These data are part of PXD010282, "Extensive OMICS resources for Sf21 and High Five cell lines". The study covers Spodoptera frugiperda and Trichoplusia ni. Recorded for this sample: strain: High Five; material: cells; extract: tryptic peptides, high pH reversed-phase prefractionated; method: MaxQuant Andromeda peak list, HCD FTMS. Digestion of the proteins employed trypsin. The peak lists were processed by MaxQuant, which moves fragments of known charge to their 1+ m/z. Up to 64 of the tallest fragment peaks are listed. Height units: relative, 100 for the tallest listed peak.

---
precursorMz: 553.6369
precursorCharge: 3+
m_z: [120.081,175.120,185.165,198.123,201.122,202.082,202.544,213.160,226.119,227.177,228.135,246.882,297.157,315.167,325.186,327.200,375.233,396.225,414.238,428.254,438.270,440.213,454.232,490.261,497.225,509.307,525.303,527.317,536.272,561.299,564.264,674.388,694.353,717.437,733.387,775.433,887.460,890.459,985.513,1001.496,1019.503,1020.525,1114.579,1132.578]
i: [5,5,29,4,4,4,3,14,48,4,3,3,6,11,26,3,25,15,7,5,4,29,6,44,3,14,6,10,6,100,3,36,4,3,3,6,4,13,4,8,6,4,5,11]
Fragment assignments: 175.120 y_1, 375.233 y_3, 490.261 y_4, 561.299 y_5, 674.388 y_6, 775.433 y_7, 890.459 y_8, 1019.503 y_9, 1132.578 y_10, 213.160 b_2, 327.200 b_3, 414.238 b_4, 527.317 b_5, 985.513 b_9, 1001.496 y_9-H2O, 1114.579 y_10-H2O, 396.225 b_4-H2O, 509.307 b_5-H2O, 185.165 a_2, 201.122 SI internal, 202.082 NS internal, 227.177 IL internal, 228.135 IN internal, 297.157 INS-H2O internal, 315.167 INS internal
ID: VINSILEDTLADSLR
Estimated confidence: 0.99
Other possibilities: -
Theoretical neutral mass: 1657.8887 Da
Precursor mass error: +0.1 ppm
Protein: Activating signal cointegrator 1 complex subunit 2 isoform X1 (LOC113503989, A0A7E5WMJ3)
Protein's organism: Trichoplusia ni
Measured neutral mass: 1657.889 Da
Order taken from the database: V1-I2, S13-L14